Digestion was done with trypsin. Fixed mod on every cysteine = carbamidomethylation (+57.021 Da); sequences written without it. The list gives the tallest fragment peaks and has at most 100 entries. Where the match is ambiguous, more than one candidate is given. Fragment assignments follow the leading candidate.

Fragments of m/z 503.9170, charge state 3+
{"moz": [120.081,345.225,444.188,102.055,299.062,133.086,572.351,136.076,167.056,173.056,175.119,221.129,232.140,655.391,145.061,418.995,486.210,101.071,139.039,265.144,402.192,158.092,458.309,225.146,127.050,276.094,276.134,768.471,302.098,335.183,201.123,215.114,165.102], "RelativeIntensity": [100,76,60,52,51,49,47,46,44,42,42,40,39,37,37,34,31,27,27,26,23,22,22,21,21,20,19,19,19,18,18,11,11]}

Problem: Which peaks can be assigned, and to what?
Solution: immonium Q at 101.071, immonium E at 102.055, immonium F at 120.081, a2 at 145.061, y1-NH3 at 158.092, b2 at 173.056, y1 at 175.119, y2-NH3 at 215.114, y2 at 232.140, b3 at 302.098, y3 at 345.225, y4 at 458.309, y5 at 572.351, y6-CH4SO at 655.391, y7-CH4SO at 768.471

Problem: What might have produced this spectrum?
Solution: DGETFQLM(+15.99)NLLGR - confident, 99%

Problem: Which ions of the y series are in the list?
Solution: y1, y2, y3, y4 and y5.